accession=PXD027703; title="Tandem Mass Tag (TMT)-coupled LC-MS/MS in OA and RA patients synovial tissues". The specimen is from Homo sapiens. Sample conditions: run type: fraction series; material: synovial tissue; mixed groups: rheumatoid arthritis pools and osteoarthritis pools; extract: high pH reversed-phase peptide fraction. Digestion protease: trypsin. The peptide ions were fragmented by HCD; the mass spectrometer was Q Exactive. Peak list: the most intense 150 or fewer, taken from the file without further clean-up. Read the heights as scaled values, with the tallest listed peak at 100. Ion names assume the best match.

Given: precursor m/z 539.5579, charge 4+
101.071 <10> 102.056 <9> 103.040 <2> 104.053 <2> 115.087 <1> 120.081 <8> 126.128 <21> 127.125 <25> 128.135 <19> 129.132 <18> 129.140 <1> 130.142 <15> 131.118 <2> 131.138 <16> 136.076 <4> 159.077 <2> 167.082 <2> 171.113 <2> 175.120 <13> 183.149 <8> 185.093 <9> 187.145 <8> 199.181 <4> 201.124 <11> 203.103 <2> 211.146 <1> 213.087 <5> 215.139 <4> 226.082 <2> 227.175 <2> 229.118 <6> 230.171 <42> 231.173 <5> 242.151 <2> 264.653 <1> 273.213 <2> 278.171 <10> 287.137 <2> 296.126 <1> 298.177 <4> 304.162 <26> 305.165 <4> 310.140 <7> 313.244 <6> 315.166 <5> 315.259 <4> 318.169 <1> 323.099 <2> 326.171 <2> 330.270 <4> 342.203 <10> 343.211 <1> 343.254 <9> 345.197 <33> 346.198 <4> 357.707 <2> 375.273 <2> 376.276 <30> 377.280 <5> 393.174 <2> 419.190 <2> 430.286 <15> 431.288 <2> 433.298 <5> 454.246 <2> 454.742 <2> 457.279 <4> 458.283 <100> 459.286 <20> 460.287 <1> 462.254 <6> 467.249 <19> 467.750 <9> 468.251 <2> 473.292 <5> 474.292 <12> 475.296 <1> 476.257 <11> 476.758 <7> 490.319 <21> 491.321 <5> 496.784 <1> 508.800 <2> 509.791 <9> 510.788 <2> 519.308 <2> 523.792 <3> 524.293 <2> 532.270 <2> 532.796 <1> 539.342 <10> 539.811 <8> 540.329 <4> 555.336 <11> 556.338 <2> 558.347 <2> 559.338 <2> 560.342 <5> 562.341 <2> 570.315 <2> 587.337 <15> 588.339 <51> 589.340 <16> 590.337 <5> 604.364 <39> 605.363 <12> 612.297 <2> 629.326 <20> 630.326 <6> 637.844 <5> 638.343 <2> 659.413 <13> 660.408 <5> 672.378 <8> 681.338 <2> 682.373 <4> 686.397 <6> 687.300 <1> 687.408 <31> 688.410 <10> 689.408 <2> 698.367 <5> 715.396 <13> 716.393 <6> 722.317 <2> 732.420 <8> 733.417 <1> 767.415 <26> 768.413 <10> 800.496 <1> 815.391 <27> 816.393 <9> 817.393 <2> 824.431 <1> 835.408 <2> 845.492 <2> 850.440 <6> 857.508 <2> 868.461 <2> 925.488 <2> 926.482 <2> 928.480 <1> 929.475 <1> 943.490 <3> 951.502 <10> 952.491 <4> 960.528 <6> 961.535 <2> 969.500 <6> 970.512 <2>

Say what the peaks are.
imm Q at 101.071 | reporter at 126.128 | reporter at 127.125 | reporter at 128.135 | reporter at 129.132 | reporter at 129.140 | reporter at 130.142 | reporter at 131.138 | tag ion at 230.171 | tag ion 13C at 231.173 | internal PPD at 310.140 | internal LLD at 342.203 | b1+ at 345.197 | b1+ 13C at 346.198 | y1+ at 376.276 | y1+ 13C at 377.280 | a2+ at 430.286 | a2+ 13C at 431.288 | b2+ at 458.283 | b2+ 13C at 459.286 | b2+ 13C2 at 460.287 | y2-NH3+ at 473.292 | y2+ at 490.319 | y2+ 13C at 491.321 | b3+ at 555.336 | b3+ 13C at 556.338 | y3-NH3+ at 587.337 | y3+ at 604.364 | y3+ 13C at 605.363 | y10-NH3++ at 686.397 | y4-NH3+ at 715.396 | y4-NH3+ 13C at 716.393 | y4+ at 732.420 | y4+ 13C at 733.417 | b5+ at 767.415 | b5+ 13C at 768.413 | b6-H2O+ at 850.440 | b6+ at 868.461 | b7-H2O+ at 951.502 | y6+ at 960.528 | y6+ 13C at 961.535 | b7+ at 969.500 | b7+ 13C at 970.512

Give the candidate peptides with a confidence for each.
(+229.16)-DLPPDTTLLDLQNNK(+229.16) (confidence 99%)
Probable co-eluting peptide: (+229.16)-IMNVIGEPIDER [z=3] - y1+ at 175.120 | y2+ at 304.162 | y3+ at 419.190 | b2+ at 474.292 | y4+ at 532.270 | b3+ at 588.339 | y5+ at 629.326 | b4+ at 687.408 | b5+ at 800.496 | y7+ at 815.391 | b6+ at 857.508 | y8+ at 928.480